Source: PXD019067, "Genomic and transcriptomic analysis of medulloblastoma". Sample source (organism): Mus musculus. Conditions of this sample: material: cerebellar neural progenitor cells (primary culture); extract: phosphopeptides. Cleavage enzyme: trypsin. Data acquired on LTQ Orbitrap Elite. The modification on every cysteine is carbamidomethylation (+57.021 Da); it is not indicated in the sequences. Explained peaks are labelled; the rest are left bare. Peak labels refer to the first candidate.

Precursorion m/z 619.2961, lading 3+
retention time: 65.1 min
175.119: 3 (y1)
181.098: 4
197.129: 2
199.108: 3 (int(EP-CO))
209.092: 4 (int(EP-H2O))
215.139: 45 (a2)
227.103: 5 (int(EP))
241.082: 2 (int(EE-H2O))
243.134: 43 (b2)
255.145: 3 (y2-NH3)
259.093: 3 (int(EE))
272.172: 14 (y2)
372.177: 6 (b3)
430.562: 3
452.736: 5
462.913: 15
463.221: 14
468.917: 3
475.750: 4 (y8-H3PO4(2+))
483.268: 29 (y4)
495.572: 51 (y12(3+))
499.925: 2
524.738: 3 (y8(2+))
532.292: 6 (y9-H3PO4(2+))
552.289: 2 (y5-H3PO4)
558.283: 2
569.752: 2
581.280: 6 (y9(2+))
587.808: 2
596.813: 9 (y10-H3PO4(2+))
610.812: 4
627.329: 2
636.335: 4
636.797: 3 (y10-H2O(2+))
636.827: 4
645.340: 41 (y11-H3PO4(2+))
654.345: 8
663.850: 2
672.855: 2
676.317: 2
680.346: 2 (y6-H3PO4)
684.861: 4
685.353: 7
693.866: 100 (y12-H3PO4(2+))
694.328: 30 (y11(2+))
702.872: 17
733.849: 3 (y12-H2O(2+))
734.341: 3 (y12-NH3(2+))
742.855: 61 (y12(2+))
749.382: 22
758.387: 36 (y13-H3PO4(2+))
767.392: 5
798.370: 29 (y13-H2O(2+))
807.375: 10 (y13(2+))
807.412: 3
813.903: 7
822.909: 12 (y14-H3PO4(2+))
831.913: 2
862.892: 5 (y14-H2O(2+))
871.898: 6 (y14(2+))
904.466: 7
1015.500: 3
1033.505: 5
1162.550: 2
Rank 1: LEEPPELNRQS[Phospho]PNPR
ID confidence: almost certain, 99%
Molecular formula: C75H123N24O29P; Precursor error: +2.1 ppm; Matched intensity: 78%; Bond coverage: 9 of 14; From protein: Interferon regulatory factor 2-binding protein 2 (Irf2bp2, E9Q1P8); Residues: 159-173; Residues whose order the peaks leave open: P5-E6, N8-S11, P12-N13